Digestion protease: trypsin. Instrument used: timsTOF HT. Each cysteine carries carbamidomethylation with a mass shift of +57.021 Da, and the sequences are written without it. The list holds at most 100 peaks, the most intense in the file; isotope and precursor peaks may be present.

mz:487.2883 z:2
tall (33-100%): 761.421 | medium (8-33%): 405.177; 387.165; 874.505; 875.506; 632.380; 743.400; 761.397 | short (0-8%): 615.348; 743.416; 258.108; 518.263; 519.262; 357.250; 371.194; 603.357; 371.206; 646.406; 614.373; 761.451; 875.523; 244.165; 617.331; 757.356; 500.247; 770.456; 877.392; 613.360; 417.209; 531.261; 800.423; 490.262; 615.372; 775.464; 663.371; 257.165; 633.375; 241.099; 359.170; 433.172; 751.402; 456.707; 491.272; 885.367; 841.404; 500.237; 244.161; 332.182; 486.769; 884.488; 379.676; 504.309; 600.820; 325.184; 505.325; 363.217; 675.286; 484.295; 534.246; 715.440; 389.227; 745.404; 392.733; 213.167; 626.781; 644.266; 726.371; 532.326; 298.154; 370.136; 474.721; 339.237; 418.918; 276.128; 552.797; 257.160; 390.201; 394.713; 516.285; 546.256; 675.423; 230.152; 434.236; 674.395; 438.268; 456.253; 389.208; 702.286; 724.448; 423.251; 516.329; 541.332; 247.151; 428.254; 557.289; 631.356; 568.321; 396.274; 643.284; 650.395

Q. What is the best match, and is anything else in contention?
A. VIEQFLPK [almost certain]

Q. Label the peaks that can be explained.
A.
y(6): 761.421
int(EQF): 405.177
int(EQF-H2O): 387.165
y(7): 874.505
y(7) iso1: 875.506
y(5): 632.380
y(5)-NH3: 615.348
y(6)-H2O: 743.416
int(IEQF): 518.263
y(3): 357.250
int(IEQ): 371.194
y(2): 244.165
b(5): 617.331
y(3)-H2O: 339.237

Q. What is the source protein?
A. GatB/YqeY domain-containing protein (D1631_03710, A0A3M7TCB7), residues 86 to 93; number of other genes with the same peptide: 1.

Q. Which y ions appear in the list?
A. y2, y3, y5, y6 and y7.